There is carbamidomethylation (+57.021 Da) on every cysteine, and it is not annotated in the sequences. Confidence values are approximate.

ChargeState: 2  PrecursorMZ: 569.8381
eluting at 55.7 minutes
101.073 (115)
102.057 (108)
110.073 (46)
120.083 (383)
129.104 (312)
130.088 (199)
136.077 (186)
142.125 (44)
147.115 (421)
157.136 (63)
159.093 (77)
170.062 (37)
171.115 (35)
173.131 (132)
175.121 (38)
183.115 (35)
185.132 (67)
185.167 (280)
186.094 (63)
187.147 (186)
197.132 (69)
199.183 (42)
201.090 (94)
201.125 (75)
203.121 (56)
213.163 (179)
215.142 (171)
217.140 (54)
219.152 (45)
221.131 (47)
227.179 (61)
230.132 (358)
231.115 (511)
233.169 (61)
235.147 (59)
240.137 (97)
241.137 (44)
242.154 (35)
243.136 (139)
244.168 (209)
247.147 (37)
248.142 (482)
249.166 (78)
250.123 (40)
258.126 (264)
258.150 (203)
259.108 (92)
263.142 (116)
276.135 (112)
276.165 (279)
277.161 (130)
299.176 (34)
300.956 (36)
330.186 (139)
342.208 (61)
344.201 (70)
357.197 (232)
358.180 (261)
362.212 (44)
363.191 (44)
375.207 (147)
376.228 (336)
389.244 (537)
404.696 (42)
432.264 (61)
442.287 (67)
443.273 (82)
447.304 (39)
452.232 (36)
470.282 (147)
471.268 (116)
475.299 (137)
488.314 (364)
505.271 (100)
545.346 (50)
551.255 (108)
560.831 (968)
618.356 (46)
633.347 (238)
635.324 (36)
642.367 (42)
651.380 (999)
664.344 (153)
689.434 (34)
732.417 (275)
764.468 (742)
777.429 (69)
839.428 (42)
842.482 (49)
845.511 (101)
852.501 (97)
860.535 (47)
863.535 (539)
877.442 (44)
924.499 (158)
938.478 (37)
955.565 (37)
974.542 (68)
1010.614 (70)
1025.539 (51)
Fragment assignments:
y1 +K: 147.12
y3 +LE: 389.24
y4 +V: 488.31
y5 +Y: 651.38
y6 +I: 764.47
y7 +V: 863.54
y8 +F: 1010.61
b2 +QF: 276.14
b3 +V: 375.21
y1-H2O: 129.10
y1-NH3: 130.09
y2-H2O: 258.15
b2-H2O: 258.13
b2-NH3: 259.11
b3-H2O: 357.20
b3-NH3: 358.18
b4-H2O: 470.28
b4-NH3: 471.27
b5-H2O: 633.35
b6-H2O: 732.42
b8-H2O: 974.54
a1: 101.07
a2: 248.14
precursor-H2O 2+: 560.83
VI-CO internal: 185.17
VI internal: 213.16
FV-CO internal: 219.15
YV-CO internal: 235.15
LE internal: 243.14
FV internal: 247.15
YV internal: 263.14
IY internal: 277.16
VLE internal: 342.21
VIY internal: 376.23
YVLE internal: 505.27
imm(E): 102.06
imm(F): 120.08
imm(Y): 136.08
Peptide call: QFVIYVLEK
Probability correct: 0.99
Other candidates: none
Molecular formula: C56H87N11O14
Source protein: Ribonuclease P protein component (rnpA, A0A2R8A454)
Location: 27-35
Organism: Carnobacterium divergens
Precursor neutral mass: 1137.662 Da
Stretches of unproven order: L7-E8
Further peaks fit a co-eluting peptide: ITFILGMTDK (2+), giving b2 215.14, b3 362.21, y3 363.19, b4 475.30, y5 551.26, y6 664.34, y7 777.43, y8 924.50

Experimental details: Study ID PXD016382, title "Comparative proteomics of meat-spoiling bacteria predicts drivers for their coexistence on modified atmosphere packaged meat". The sample: material: bacterial cells; medium: meat simulation medium; time: exponential growth phase. Enzyme: trypsin. For these measurements the instrument was Q Exactive HF-X and fragmentation was done by HCD.